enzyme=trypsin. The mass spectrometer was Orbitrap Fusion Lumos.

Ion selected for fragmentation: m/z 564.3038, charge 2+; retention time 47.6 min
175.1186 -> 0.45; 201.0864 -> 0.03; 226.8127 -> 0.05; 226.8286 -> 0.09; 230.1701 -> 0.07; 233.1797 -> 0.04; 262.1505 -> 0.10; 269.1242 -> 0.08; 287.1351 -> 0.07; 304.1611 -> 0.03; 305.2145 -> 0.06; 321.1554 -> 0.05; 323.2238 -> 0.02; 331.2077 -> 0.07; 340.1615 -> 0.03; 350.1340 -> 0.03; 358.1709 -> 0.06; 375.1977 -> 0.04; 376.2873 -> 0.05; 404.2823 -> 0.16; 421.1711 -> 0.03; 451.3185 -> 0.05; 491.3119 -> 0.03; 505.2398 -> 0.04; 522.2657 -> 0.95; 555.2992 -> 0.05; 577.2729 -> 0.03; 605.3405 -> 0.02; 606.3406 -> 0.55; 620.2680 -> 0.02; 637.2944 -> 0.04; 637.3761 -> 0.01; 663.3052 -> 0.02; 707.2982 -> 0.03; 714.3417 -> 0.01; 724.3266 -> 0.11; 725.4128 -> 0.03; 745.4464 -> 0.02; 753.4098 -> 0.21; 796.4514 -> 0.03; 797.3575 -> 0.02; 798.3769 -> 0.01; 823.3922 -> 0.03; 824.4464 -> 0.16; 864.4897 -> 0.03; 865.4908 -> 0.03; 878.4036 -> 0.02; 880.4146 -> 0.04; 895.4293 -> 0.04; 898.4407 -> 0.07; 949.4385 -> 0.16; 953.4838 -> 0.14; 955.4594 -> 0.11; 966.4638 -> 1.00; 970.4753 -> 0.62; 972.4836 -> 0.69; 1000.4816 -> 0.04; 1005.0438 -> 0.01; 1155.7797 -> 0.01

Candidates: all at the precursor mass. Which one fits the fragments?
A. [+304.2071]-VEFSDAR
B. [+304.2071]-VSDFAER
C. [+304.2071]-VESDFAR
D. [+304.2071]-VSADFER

B fits best. Matches among the b and y ions: 4 for A, 12 for B, 4 for C and 8 for D.

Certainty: 0.99
Matched peaks: y1 at 175.1186, y2 at 304.1611, y3 at 375.1977, y4 at 522.2657, y5 at 637.2944, y6 at 724.3266, b1 at 404.2823, b2 at 491.3119, b3 at 606.3406, b4 at 753.4098, b5 at 824.4464, b6 at 953.4838, y2-NH3 at 287.1351, y3-NH3 at 358.1709, y4-NH3 at 505.2398, y5-NH3 at 620.2680, y6-NH3 at 707.2982, a1 at 376.2873, a4 at 725.4128, a5 at 796.4514, parent-H2O++ at 555.2992, int(AE) at 201.0864, int(SDF) at 350.1340, int(SDFA) at 421.1711, intact tag at 305.2145